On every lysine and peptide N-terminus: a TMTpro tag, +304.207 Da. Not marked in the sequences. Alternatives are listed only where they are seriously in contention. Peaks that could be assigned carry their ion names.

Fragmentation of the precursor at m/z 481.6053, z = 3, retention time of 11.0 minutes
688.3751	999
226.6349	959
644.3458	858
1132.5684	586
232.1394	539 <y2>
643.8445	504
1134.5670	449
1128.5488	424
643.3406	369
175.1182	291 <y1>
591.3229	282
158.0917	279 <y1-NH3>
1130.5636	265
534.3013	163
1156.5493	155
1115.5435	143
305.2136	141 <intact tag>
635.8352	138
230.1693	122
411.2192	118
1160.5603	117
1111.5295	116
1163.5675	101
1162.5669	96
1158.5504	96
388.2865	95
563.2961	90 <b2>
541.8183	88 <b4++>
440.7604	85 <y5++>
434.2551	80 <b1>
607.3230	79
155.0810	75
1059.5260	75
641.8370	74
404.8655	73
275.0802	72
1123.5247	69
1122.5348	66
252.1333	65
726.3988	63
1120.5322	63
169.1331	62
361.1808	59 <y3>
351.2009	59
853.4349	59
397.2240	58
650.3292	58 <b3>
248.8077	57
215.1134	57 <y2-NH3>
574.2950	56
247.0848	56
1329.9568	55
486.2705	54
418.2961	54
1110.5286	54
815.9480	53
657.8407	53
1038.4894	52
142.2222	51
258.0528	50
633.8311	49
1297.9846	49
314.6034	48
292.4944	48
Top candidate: EESKEGR [confident]
PTMs: only the fixed ones | Elemental formula: C48[13C]14H105N13[15N]4O21 | Precursor mass error: -5.6 ppm | Intensity explained: 16% | Protein: MICOS complex subunit Mic27 (Apool, Q78IK4) | Measured neutral mass: 1441.794 Da

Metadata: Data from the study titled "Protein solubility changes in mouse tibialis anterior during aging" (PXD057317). Sample species: Mus musculus. The enzyme used for digestion was trypsin. Instrument: Orbitrap Exploris 480 (fragmentation by HCD).